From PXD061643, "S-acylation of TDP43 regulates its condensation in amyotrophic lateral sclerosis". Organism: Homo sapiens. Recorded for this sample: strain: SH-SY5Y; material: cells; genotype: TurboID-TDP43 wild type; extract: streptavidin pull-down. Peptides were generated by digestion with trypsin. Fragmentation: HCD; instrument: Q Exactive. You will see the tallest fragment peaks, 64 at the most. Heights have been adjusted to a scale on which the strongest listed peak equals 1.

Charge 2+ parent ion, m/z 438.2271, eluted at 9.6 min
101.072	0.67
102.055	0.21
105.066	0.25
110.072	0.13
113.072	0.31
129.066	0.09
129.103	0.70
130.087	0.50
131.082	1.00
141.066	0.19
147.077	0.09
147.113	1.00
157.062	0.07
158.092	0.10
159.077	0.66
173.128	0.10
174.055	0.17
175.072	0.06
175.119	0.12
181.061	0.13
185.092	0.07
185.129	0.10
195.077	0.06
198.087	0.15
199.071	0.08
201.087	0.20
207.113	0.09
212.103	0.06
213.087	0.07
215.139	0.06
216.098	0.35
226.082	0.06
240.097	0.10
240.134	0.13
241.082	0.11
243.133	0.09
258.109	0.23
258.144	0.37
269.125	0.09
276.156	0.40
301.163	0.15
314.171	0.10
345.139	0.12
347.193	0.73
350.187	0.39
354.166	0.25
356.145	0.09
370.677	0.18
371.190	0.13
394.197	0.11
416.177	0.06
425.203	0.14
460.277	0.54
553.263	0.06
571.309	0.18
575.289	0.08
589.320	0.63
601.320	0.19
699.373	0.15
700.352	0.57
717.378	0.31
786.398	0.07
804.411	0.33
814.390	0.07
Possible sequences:
* ASQEIAEK (prob. 0.50)
* ASQELAEK (prob. 0.50)
Precursor neutral mass: 874.440 Da
Identified fragments under the best match: 147.113 y1; 276.156 y2; 347.193 y3; 460.277 y4; 589.320 y5; 717.378 y6; 804.411 y7; 159.077 b2; 416.177 b4; 129.103 y1-H2O; 130.087 y1-NH3; 258.144 y2-H2O; 571.309 y5-H2O; 699.373 y6-H2O; 700.352 y6-NH3; 350.187 y6-H2O++; 786.398 y7-H2O; 394.197 y7-NH3++; 141.066 b2-H2O; 269.125 b3-H2O; 131.082 a2; 185.129 internal IA; 198.087 internal SQ-H2O; 201.087 internal AE; 215.139 internal EI-CO; 216.098 internal SQ; 240.097 internal QE-H2O; 243.133 internal EI; 258.109 internal QE; 314.171 internal EIA; 345.139 internal SQE; 371.190 internal QEI; 101.072 Q immonium; 102.055 E immonium